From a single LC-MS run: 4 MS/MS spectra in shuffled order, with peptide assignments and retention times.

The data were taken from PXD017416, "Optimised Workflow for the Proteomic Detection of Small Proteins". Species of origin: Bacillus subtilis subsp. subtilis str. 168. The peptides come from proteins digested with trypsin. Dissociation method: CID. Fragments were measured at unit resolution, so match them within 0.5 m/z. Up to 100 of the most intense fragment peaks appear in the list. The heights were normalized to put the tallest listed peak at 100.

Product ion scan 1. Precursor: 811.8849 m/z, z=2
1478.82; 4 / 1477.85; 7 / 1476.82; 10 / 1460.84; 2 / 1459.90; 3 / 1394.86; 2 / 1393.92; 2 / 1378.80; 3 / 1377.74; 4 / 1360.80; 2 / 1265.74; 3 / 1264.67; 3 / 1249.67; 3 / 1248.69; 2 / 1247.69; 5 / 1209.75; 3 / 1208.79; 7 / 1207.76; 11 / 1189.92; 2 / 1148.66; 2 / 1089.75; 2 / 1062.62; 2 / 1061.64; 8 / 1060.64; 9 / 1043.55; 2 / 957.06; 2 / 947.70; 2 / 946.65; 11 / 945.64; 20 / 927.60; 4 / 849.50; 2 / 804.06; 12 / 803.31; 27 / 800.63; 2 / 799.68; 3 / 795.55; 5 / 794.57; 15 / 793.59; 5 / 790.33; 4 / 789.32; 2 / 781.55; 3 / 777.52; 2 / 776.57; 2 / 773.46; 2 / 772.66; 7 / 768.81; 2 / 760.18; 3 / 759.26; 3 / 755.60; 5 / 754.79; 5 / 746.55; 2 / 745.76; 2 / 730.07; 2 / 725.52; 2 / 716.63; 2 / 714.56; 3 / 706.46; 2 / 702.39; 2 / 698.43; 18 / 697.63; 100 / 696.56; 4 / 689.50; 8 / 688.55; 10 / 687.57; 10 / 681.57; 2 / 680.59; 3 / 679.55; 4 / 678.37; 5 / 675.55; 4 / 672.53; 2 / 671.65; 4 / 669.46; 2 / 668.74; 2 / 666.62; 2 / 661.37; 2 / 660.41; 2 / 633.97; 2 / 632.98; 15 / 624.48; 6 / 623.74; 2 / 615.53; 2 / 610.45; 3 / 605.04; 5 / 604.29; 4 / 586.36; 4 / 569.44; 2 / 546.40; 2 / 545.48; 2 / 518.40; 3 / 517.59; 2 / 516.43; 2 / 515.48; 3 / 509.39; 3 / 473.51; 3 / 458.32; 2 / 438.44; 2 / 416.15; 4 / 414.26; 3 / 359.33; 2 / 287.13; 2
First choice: NDGEFDEETARLVK (high, 99%)
Labelled peaks: 359.33 [y(3)], 515.48 [y(4)], 687.57 [y(6)], 945.64 [y(8)], 473.51 [y(8)++], 1060.64 [y(9)], 1207.76 [y(10)], 697.63 [y(12)++], 416.15 [b(4)], 678.37 [b(6)], 1264.67 [b(11)], 632.98 [b(11)++], 1377.74 [b(12)], 1476.82 [b(13)], 927.60 [y(8)-H2O], 1043.55 [y(9)-NH3], 688.55 [y(12)-H2O++], 789.32 [b(7)-H2O], 790.33 [b(7)-NH3], 1247.69 [b(11)-NH3], 803.31 [p-H2O++], 946.65 [y(8) isotope], 1061.64 [y(9) isotope], 1208.79 [y(10) isotope], 1248.69 [b(11)-NH3 isotope], 1265.74 [b(11) isotope], 1378.80 [b(12) isotope], 1477.85 [b(13) isotope]
Eluted at 29.3 min

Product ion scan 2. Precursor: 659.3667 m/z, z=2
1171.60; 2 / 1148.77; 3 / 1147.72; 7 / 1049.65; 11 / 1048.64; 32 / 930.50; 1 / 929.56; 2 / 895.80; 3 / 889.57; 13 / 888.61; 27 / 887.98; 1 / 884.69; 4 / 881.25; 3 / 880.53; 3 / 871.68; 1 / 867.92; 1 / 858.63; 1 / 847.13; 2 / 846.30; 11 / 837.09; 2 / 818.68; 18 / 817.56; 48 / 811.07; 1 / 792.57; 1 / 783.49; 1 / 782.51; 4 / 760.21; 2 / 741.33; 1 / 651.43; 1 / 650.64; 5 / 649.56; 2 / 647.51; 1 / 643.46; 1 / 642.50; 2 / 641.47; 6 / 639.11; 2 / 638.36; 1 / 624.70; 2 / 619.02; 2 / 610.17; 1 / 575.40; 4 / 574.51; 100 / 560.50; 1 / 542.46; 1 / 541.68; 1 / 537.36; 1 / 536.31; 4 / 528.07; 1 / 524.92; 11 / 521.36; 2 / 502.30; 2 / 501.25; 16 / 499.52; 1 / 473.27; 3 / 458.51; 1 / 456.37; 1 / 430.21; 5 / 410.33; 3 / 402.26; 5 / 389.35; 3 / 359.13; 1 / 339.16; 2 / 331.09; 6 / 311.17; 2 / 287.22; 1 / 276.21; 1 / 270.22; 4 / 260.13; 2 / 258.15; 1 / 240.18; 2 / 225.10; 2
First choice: AVVC(+57.02)APALFLEK (high, 99%)
Labelled peaks: 389.35 [y(3)], 536.31 [y(4)], 817.56 [y(7)], 888.61 [y(8)], 1048.64 [y(9)], 524.92 [y(9)++], 1147.72 [y(10)], 574.51 [y(10)++], 270.22 [b(3)], 430.21 [b(4)], 501.25 [b(5)], 782.51 [b(8)], 1171.60 [b(11)], 402.26 [a(4)], 473.27 [a(5)], 641.47 [a(7)], 650.64 [p-H2O++], 502.30 [b(5) isotope], 537.36 [y(4) isotope], 783.49 [b(8) isotope], 818.68 [y(7) isotope], 889.57 [y(8) isotope], 1049.65 [y(9) isotope], 1148.77 [y(10) isotope]
Eluted at 43.3 min

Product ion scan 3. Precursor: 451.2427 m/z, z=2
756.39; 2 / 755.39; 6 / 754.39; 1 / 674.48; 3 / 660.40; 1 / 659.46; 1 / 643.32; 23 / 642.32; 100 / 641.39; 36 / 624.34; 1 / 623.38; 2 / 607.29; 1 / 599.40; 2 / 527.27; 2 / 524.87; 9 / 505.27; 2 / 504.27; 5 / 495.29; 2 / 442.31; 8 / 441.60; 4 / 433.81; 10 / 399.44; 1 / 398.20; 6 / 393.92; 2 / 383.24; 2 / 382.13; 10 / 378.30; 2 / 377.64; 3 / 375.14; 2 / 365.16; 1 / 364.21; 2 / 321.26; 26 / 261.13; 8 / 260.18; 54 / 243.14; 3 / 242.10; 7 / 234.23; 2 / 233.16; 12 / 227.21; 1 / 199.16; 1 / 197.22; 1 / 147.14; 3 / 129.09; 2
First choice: FLHEDLK (high, 99%)
Labelled peaks: 147.14 [y(1)], 260.18 [y(2)], 504.27 [y(4)], 641.39 [y(5)], 321.26 [y(5)++], 377.64 [y(6)++], 261.13 [b(2)], 398.20 [b(3)], 527.27 [b(4)], 642.32 [b(5)], 755.39 [b(6)], 129.09 [y(1)-H2O], 242.10 [y(2)-H2O], 233.16 [a(2)], 442.31 [p-H2O++], 505.27 [y(4) isotope], 643.32 [b(5) isotope], 756.39 [b(6) isotope]
Eluted at 18.2 min

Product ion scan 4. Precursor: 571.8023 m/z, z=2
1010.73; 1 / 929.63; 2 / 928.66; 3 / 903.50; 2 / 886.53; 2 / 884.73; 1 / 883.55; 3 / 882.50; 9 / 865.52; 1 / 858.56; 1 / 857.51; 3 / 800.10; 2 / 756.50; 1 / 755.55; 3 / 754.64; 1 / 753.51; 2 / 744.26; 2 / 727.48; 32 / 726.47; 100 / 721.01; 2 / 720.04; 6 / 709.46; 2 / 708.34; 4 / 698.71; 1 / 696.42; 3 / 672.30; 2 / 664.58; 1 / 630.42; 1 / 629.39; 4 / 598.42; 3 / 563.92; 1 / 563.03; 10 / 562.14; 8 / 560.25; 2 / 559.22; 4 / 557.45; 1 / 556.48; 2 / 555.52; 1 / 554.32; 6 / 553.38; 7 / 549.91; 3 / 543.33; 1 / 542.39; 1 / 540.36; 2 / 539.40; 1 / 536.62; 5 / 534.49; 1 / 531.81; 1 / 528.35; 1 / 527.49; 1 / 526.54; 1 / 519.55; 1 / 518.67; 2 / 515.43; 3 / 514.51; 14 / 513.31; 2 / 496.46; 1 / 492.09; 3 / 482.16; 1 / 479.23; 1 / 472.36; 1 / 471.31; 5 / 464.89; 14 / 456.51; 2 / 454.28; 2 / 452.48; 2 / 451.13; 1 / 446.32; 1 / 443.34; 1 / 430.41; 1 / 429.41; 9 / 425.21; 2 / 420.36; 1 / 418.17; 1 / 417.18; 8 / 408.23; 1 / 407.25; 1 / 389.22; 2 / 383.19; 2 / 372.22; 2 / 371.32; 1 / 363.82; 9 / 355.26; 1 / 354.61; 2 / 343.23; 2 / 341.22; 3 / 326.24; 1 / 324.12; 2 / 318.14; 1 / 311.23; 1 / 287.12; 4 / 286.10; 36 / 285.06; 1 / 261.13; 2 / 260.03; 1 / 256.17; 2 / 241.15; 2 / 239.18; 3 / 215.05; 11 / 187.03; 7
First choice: DVAMPGTPRAK (high, 99%)
Labelled peaks: 471.31 [y(4)], 629.39 [y(6)], 726.47 [y(7)], 363.82 [y(7)++], 857.51 [y(8)], 429.41 [y(8)++], 928.66 [y(9)], 464.89 [y(9)++], 514.51 [y(10)++], 215.05 [b(2)], 286.10 [b(3)], 417.18 [b(4)], 708.34 [y(7)-H2O], 553.38 [b(6)-H2O], 187.03 [a(2)], 389.22 [a(4)], 563.03 [p-H2O++], 418.17 [b(4) isotope], 472.36 [y(4) isotope], 630.42 [y(6) isotope], 727.48 [y(7) isotope], 858.56 [y(8) isotope], 929.63 [y(9) isotope]
Eluted at 17.5 min